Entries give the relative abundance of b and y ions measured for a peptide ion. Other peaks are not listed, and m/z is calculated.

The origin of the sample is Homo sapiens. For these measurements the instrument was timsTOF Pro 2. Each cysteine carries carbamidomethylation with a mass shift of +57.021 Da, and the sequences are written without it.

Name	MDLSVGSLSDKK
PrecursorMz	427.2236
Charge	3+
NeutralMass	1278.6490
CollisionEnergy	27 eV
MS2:
(275.208, 4143) <y2>
(360.159, 3457) <b3>
(367.706, 6664) <y7++>
(390.235, 1121) <y3>
(447.191, 2398) <b4>
(460.756, 5048) <y9++>
(477.267, 4082) <y4>
(546.259, 3022) <b5>
(590.351, 2710) <y5>
(677.383, 3488) <y6>
(734.404, 9999) <y7>
(833.473, 2773) <y8>
(920.505, 2180) <y9>

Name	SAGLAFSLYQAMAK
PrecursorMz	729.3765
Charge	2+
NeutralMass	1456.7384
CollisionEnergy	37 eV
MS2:
(329.182, 3798) <b4>
(349.190, 5039) <y3>
(400.219, 9999) <b5>
(420.228, 7172) <y4>
(547.287, 2286) <b6>
(548.286, 4689) <y5>
(634.320, 2170) <b7>
(711.349, 2983) <y6>
(824.433, 6318) <y7>
(911.466, 3527) <y8>
(1038.526, 2790) <b10>
(1058.534, 6161) <y9>
(1109.563, 4843) <b11>
(1129.571, 2131) <y10>

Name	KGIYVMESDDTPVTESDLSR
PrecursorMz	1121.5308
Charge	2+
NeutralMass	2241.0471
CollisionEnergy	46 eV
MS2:
(462.271, 5947) <b4>
(561.340, 2810) <b5>
(692.380, 4055) <b6>
(821.423, 9999) <b7>
(1023.482, 7729) <b9>
(1104.553, 6054) <y10>

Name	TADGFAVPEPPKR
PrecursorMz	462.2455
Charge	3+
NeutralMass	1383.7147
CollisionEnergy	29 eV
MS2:
(249.163, 2729) <y4++>
(362.211, 2104) <y6++>
(400.267, 2296) <y3>
(447.264, 166) <y8++>
(492.209, 3698) <b5>
(497.319, 9999) <y4>
(563.246, 1900) <b6>
(626.362, 2092) <y5>
(662.314, 1645) <b7>
(723.415, 6850) <y6>
(822.483, 2207) <y7>
(893.520, 2002) <y8>
(1097.610, 1008) <y10>

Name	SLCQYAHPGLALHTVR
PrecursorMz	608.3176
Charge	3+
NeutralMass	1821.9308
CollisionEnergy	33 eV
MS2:
(274.187, 2313) <y2>
(361.154, 2998) <b3>
(375.235, 3789) <y3>
(405.253, 1371) <y7++>
(433.764, 3383) <y8++>
(482.290, 5205) <y9++>
(489.213, 3169) <b4>
(512.294, 2571) <y4>
(550.820, 2269) <y10++>
(586.338, 4389) <y11++>
(599.787, 3491) <b11++>
(625.378, 2527) <y5>
(652.276, 3554) <b5>
(667.870, 6166) <y12++>
(696.415, 2419) <y6>
(731.899, 1070) <y13++>
(775.383, 3147) <b14++>
(809.499, 278) <y7>
(811.915, 9999) <y14++>
(860.372, 1777) <b7>
(866.521, 3447) <y8>
(963.573, 2549) <y9>

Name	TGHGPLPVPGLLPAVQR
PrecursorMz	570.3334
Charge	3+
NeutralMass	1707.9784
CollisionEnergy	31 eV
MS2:
(285.672, 3410) <y5++>
(330.677, 2063) <b7++>
(353.157, 1498) <b4>
(402.246, 1282) <y3>
(450.210, 1115) <b5>
(457.248, 4409) <b10++>
(473.283, 2096) <y4>
(475.793, 2978) <y9++>
(513.790, 2396) <b11++>
(563.294, 3476) <b6>
(570.332, 9018) <b12++>
(570.336, 9999) <y5>
(660.346, 2113) <b7>
(683.420, 4309) <y6>
(707.432, 166) <y14++>
(759.415, 4126) <b8>
(796.504, 2462) <y7>
(853.525, 1747) <y8>
(913.489, 1297) <b10>
(950.578, 2146) <y9>
(1026.573, 1564) <b11>
(1049.647, 649) <y10>
(1139.657, 1415) <b12>